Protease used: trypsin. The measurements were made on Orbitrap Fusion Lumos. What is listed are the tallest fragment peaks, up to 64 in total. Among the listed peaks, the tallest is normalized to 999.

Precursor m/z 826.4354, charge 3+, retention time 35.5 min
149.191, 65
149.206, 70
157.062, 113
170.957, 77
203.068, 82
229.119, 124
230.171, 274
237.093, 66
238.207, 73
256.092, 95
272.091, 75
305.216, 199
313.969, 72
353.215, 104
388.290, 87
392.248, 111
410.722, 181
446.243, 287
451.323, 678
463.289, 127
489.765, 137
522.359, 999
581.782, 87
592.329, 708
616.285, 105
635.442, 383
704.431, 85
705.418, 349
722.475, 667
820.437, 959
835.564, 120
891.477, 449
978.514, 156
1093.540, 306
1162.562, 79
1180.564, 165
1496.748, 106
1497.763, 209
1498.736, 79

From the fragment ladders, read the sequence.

The neutral mass is 2476.284 Da for the 3+ precursor at m/z 826.4354.

With water plus a proton (19.018) as the starting point, the y ladder from the C-terminus reads:
y1 451.323: +432.305 = K(+304.21)
y2 522.359: +71.036 = A
y3 635.442: +113.083 = L/I
y4 722.475: +87.033 = S
y5 835.564: +113.089 = L/I
Spacing between the final y ion and MH+: 1641.73 = a stretch of undetermined residues

b series, N-terminal residue first, counted from a proton (1.007):
b1 392.248: +391.241 = S with the terminal +304.21
b2 463.289: +71.041 = A
b3 592.329: +129.040 = E
b4 705.418: +113.089 = L/I
b5 820.437: +115.019 = D
b6 891.477: +71.040 = A
b7 978.514: +87.037 = S
b8 1093.540: +115.026 = D
b9 1180.564: +87.024 = S

From b 1180.564, y 835.564 and the neutral mass: 462.17 = a stretch of undetermined residues

Together the steps give [+304.2071]-SAELDASDS<462.17>LSLAK[+304.2071], with each open stretch written as its mass. I and L are not distinguished.

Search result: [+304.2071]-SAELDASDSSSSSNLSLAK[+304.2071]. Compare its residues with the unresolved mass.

462.17 = SSSSN (calculated 462.171)
Peptide mass: 2476.279 Da (calculated).

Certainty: almost certain, 99%
Fragment ions: y1 at 451.323; y2 at 522.359; y3 at 635.442; y4 at 722.475; y5 at 835.564; b1 at 392.248; b2 at 463.289; b3 at 592.329; b4 at 705.418; b5 at 820.437; b6 at 891.477; b7 at 978.514; b8 at 1093.540; b9 at 1180.564; b9-H2O at 1162.562; internal-SD at 203.068; internal-LD at 229.119; cleaved tag at 305.216